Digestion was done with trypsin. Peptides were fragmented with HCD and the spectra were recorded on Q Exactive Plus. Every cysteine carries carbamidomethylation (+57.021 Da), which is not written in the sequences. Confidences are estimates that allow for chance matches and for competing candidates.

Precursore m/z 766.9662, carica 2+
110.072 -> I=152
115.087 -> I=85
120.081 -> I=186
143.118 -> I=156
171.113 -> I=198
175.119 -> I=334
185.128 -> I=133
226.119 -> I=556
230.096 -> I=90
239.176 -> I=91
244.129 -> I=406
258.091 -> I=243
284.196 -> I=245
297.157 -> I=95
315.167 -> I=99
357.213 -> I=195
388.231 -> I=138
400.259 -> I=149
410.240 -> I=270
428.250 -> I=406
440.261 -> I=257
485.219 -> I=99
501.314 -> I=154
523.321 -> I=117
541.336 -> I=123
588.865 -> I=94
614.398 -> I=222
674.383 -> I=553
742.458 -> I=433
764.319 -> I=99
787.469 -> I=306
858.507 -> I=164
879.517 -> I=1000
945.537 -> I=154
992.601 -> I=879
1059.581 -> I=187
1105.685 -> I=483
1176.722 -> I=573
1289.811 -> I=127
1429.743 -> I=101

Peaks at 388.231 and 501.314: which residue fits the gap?
That is a gap of 113.083, so it matches leucine or isoleucine (L/I) (residue mass 113.084).

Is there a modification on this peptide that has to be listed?
No, there is none to report.

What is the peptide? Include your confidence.
1. GSVLAIIHQLLGGVR: 99%

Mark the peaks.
[(879.517, "y8"), (992.601, "y9"), (1176.722, "y11"), (226.119, "b3-H2O"), (1105.685, "y10"), (742.458, "y7"), (428.250, "b5"), (244.129, "b3"), (175.119, "y1"), (410.240, "b5-H2O"), (440.261, "y8++"), (284.196, "internal VLA"), (614.398, "y6"), (171.113, "internal LG"), (357.213, "b4"), (143.118, "internal LG-CO"), (501.314, "y5"), (110.072, "Imm-H"), (400.259, "a5"), (388.231, "y4"), (185.128, "internal LA"), (1289.811, "y12"), (541.336, "b6"), (523.321, "b6-H2O"), (588.865, "y11++")]